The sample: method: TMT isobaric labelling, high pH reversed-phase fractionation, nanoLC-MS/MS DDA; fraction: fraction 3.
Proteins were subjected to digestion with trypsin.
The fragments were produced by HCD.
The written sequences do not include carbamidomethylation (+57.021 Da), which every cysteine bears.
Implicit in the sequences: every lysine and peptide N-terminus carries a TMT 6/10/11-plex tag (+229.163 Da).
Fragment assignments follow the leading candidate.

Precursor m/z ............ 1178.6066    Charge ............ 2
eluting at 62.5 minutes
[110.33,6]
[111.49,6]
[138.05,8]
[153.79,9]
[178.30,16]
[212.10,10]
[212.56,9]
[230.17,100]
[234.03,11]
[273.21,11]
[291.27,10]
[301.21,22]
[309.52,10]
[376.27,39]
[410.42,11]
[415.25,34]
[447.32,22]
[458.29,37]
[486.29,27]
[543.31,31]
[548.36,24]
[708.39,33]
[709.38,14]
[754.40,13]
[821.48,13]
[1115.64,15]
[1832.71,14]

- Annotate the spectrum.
  212.10,internal-PN
230.17,cleaved tag
273.21,a1
301.21,b1
376.27,y1
415.25,b2
447.32,y2
458.29,a3
486.29,b3
543.31,b4
548.36,y3
708.39,y4
754.40,b6
821.48,y5

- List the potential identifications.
  ANAGPNTNGSQFFICTAK
Conf.: confident
Next best: -

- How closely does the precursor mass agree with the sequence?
  The m/z should be 1178.6096 in theory, so the error is -2.6 ppm.

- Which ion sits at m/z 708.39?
  The peak at m/z 708.39 is assigned to y4, which represents the last 4 residues (CTAK), charge 1+.